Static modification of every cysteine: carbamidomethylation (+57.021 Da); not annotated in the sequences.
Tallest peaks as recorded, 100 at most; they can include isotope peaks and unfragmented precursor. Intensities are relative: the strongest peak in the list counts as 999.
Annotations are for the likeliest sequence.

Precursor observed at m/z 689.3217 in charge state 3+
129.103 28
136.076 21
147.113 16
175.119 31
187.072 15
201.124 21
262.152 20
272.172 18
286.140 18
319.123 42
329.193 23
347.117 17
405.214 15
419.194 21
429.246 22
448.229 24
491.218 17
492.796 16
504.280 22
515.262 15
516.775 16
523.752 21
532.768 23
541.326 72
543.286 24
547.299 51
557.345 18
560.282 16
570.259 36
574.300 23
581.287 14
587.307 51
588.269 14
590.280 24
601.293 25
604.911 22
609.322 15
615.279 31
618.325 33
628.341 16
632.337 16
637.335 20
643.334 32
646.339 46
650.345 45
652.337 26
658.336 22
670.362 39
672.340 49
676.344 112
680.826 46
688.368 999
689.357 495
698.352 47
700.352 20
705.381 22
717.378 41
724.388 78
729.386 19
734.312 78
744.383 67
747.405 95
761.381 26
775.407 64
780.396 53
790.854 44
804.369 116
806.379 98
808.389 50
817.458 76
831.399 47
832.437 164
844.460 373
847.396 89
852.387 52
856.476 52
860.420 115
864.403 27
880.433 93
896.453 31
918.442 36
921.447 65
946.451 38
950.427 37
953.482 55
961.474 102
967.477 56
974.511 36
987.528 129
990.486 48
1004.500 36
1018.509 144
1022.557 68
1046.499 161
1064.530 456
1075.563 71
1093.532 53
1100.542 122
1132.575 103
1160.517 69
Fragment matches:
y16(2+)	860.420
y7	724.388
y10	1075.563
y15(2+)	780.396
a2	319.123
y9	974.511
y12-H2O(2+)	643.334
y1	175.119
y12(2+)	652.337
b2	347.117
Sequences that fit:
1) CWCAGQVETLHHLNAGGR (90%)
PTMs: only the fixed ones
Formula: C86H132N30O26S2
Theoretical neutral mass: 2064.9370 Da
Precursor error: +3.0 ppm
Bonds covered: 7 of 17
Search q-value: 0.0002
Neutral mass: 2064.943 Da

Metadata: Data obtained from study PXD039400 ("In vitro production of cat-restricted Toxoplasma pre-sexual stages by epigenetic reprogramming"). Species listed for the study: Homo sapiens and Toxoplasma gondii RH. Recorded for this sample: strain: RH AP2XII-1 mAID / AP2XI-2 mAID; material: infected human foreskin fibroblast cells; genotype: AP2XII-1 and AP2XI-2 conditional double knockdown (auxin-inducible degron); treatment: indole-3-acetic acid (AP2 depletion); time: 48 h; medium: DMEM with 10% fetal bovine serum. Enzyme used for proteolysis: trypsin. Analysis was carried out on Q Exactive HF.